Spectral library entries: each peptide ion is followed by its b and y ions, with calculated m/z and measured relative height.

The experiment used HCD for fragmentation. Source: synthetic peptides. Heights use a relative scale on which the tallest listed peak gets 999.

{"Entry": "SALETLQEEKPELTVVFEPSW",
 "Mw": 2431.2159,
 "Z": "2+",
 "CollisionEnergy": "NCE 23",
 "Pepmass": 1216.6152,
 "masses": [389.1819, 292.1292, 518.2245, 1767.9375, 1668.8690, 1129.5735, 205.0972, 1001.4786, 764.3614, 1022.5279, 964.4775, 884.4724, 1915.0059, 665.2930, 1689.8370, 1468.7529, 615.3348, 1077.5615, 743.3934, 1303.6569, 872.4360, 401.2031, 1560.7944, 834.9382, 785.4039],
 "heights": [999, 170, 82, 78, 78, 77, 66, 63, 60, 58, 55, 52, 45, 41, 35, 32, 32, 31, 31, 30, 29, 29, 26, 25, 24],
 "ann": ["y3", "y2", "y4", "b16", "b15", "b10", "y1", "b9", "y6", "b18(2+)", "y8", "b16(2+)", "b17", "y5", "y14", "b13", "b6", "y9", "b7", "y11", "b8", "b4", "y13", "b15(2+)", "b14(2+)"]}

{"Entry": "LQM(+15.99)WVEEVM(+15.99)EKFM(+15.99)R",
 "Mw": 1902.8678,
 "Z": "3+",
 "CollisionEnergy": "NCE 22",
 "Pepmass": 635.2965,
 "masses": [831.8699, 242.1499, 758.3522, 665.3125, 615.7783, 389.1853, 895.8992, 551.2570, 726.3604, 575.2646, 674.3331, 486.7357, 175.1190, 437.2015, 363.6838, 469.2228],
 "heights": [999, 367, 334, 156, 142, 108, 43, 35, 29, 25, 24, 22, 11, 8, 7, 6],
 "ann": ["y12(2+)", "b2", "y11(2+)", "y10(2+)", "y9(2+)", "b3", "y13(2+)", "y8(2+)", "y5", "b4", "b5", "y7(2+)", "y1", "y6(2+)", "y5(2+)", "y3"]}

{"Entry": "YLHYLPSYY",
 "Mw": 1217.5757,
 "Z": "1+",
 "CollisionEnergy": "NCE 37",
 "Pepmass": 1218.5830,
 "masses": [414.2136, 577.2769, 277.1547, 345.1445, 529.2293, 182.0812, 642.3134, 690.3610, 432.1765],
 "heights": [999, 76, 34, 26, 22, 9, 7, 6, 6],
 "ann": ["b3", "b4", "b2", "y2", "y4", "y1", "y5", "b5", "y3"]}

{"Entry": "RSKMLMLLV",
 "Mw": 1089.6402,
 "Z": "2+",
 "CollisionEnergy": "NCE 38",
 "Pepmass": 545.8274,
 "masses": [860.4845, 747.4004, 616.3599, 231.1703, 719.4194, 118.0863, 503.2759, 973.5685, 372.2354, 430.7459, 308.6836, 244.1404],
 "heights": [999, 880, 675, 483, 477, 477, 274, 135, 110, 82, 76, 52],
 "ann": ["b7", "b6", "b5", "y2", "y6", "y1", "b4", "b8", "b3", "b7(2+)", "b5(2+)", "b2"]}

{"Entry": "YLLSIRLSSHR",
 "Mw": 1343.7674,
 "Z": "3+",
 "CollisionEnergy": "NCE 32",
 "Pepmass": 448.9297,
 "masses": [534.8173, 591.3593, 478.2752, 175.1190, 277.1547, 434.7592, 599.3260, 486.2419, 517.3057, 399.2099, 378.2172, 312.1779, 300.1666],
 "heights": [999, 320, 210, 114, 63, 28, 28, 18, 10, 8, 7, 7, 3],
 "ann": ["y9(2+)", "y10(2+)", "y8(2+)", "y1", "b2", "y7(2+)", "y5", "y4", "b9(2+)", "y3", "y6(2+)", "y2", "y5(2+)"]}

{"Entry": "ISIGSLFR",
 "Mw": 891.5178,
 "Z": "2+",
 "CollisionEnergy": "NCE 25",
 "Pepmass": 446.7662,
 "masses": [579.3250, 779.4410, 692.4090, 201.1234, 522.3035, 346.7081, 435.2714, 322.1874, 175.1190, 371.2289, 390.2242, 314.2074, 458.2609, 261.6554],
 "heights": [999, 907, 874, 428, 142, 139, 41, 32, 27, 15, 13, 6, 3, 1],
 "ann": ["y5", "y7", "y6", "b2", "y4", "y6(2+)", "y3", "y2", "y1", "b4", "y7(2+)", "b3", "b5", "y4(2+)"]}